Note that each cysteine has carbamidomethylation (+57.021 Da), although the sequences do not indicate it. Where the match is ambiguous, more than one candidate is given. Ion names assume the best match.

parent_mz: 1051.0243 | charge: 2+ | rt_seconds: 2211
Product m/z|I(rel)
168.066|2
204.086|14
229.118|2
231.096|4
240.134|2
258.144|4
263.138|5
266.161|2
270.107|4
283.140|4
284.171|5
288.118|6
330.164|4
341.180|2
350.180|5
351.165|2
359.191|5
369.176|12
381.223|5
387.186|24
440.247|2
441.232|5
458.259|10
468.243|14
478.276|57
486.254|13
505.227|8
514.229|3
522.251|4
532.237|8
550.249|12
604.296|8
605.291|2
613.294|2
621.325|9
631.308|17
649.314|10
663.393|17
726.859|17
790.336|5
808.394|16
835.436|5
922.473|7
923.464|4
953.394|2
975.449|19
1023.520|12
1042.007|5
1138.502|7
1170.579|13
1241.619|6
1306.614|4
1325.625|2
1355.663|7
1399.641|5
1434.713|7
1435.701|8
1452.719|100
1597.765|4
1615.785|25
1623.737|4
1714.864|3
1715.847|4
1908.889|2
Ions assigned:
1452.72  y14+
478.28  y4+
1615.79  y15+
387.19  b4+
726.86  y14++
663.39  y6+
631.31  b6-H2O+
808.39  y15++
468.24  b5-H2O+
486.25  b5+
1170.58  y11+
369.18  b4-H2O+
1023.52  y10+
649.31  b6+
458.26  a5+
621.33  a6+
1435.70  y14-NH3+
1434.71  y14-H2O+
922.47  y9+
1355.66  y13+
288.12  internal-GTE
1241.62  y12+
359.19  a4+
284.17  y2+
1042.01  precursor-H2O++
263.14  internal-VY
381.22  y3+
835.44  y8+
330.16  internal-TEV
258.14  b3+
270.11  internal-GTE-H2O
1597.77  y15-H2O+
231.10  internal-TE
283.14  internal-PNA
1714.86  y16+
266.16  y2-H2O+
240.13  b3-H2O+
229.12  internal-EV
Sequences that fit:
* VGTEVYPNAFTSGDGKPPHK (99%)
PTMs: none | Calculated monoisotopic mass: 2100.0276 Da | Mass error: +3.1 ppm | Explained intensity: 77% | Cleavages seen: 14 of 19 | From protein: Beta-ureidopropionase (100113520, A0A7M7G525) | Species: Nasonia vitripennis | Order not fixed by the main ion series: V1-T3, G13-D14, G15-K16, H19-K20

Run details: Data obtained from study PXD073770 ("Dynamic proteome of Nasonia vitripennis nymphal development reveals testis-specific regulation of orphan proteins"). The sample comes from Nasonia vitripennis. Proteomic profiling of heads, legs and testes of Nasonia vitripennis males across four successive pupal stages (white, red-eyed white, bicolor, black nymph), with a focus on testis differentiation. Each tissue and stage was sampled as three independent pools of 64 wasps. Digestion enzyme: trypsin. The mass spectrometer used for acquisition was Q Exactive HF.